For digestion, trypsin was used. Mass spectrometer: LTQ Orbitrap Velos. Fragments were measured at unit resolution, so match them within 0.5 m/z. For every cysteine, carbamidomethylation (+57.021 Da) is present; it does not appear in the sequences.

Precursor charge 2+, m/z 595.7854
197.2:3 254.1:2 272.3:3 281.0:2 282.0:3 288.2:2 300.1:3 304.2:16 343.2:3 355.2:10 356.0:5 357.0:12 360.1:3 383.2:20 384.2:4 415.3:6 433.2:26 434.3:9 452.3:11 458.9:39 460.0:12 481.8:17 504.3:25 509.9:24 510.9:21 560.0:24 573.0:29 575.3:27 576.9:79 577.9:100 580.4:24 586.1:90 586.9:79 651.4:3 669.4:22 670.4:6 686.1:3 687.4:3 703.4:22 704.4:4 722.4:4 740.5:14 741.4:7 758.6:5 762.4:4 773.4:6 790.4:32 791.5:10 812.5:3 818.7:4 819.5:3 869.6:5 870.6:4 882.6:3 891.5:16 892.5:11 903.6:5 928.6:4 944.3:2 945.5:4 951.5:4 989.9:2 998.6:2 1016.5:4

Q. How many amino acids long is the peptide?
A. 11 residues long.

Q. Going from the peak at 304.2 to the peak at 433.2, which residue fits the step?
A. The observed gap, 129.0, agrees with the residue mass of glutamate (E), 129.0.

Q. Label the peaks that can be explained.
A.
304.2 → y2 +ER
433.2 → y3 +E
504.3 → y4 +A
575.3 → y5 +A
288.2 → y5++
703.4 → y6 +Q
790.4 → y7 +S
891.5 → y8 +T
300.1 → b3 +EGL
687.4 → b7
1016.5 → b10 +AEE
415.3 → y3-H2O
773.4 → y7-NH3
383.2 → b4-H2O
669.4 → b7-H2O
740.5 → b8-H2O
998.6 → b10-H2O
272.3 → a3
434.3 → y3 13C
704.4 → y6 13C
791.5 → y7 13C
892.5 → y8 13C

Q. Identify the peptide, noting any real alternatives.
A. EGLTSQAAEER (99%)

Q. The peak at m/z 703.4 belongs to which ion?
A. Ion y6 is the peak at m/z 703.4: the last 6 residues (QAAEER), charge 1+.

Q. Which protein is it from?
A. Plasma membrane ATPase (POPTR_015G066000, A0A2K1XJ11, Populus trichocarpa), residues 35 to 45 (shared; other genes: 1).

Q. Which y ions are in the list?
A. y2, y3, y4, y5, y6, y7 and y8.